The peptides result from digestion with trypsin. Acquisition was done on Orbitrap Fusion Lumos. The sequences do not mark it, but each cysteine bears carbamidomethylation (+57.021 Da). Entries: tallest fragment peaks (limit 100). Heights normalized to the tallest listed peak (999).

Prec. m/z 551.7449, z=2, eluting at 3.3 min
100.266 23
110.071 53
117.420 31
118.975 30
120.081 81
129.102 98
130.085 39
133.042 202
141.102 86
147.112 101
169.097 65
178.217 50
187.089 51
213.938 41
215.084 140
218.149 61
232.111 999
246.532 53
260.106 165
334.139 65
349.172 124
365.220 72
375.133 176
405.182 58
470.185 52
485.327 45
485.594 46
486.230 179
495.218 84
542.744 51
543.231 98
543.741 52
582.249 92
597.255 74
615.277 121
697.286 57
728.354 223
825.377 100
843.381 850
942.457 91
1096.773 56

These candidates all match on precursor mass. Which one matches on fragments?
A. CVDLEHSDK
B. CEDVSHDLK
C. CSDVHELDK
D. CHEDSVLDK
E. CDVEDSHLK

A, peptide CVDLEHSDK.

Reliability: 99%
Fragment annotation:
ion	m/z
immonium H	110.071
y1-H2O	129.102
y1-NH3	130.085
a1	133.042
y1	147.112
a2	232.111
b2	260.106
y3	349.172
b3	375.133
y4	486.230
int(DLEH)	495.218
prec-H2O++	542.744
prec-NH3++	543.231
y5-H2O	597.255
y5	615.277
y6	728.354
y7-H2O	825.377
y7	843.381
y8	942.457